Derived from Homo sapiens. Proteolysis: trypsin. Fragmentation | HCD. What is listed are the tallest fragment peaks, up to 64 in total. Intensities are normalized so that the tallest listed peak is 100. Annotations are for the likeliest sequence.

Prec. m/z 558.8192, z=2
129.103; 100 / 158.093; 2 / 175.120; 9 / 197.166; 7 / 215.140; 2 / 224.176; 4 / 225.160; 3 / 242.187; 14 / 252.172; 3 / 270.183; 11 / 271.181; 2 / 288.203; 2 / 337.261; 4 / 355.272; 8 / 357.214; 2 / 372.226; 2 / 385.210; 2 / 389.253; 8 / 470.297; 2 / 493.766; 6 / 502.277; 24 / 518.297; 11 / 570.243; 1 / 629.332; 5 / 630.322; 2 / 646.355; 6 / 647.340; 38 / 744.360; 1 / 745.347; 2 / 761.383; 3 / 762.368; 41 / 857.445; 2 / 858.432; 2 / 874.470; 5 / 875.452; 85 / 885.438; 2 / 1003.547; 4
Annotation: y7 (875.45) | y6 (762.37) | y5 (647.34) | y8++ (502.28) | b2 (242.19) | y4 (518.30) | y1 (175.12) | y3 (389.25) | b3 (355.27) | y8-NH3++ (493.77) | y5-H2O (629.33) | y8 (1003.55) | b2-H2O (224.18) | b3-H2O (337.26) | b2-NH3 (225.16) | y2-NH3 (271.18) | y7-H2O (857.45) | y1-NH3 (158.09) | int(KLD) (357.21) | y3-NH3 (372.23) | y6-NH3 (745.35) | y7-NH3 (858.43) | b4 (470.30) | y2 (288.20) | int(TL) (215.14) | y6-H2O (744.36)
Peptide call: IKLDQ[Deamidated]ETLR, secure
Share of listed intensity explained: 67%
Protein: Ras-related protein Rab-32 (RAB32, Q13637)
Species: Homo sapiens
Precursor neutral mass: 1115.624 Da
Residues the ladder does not order: none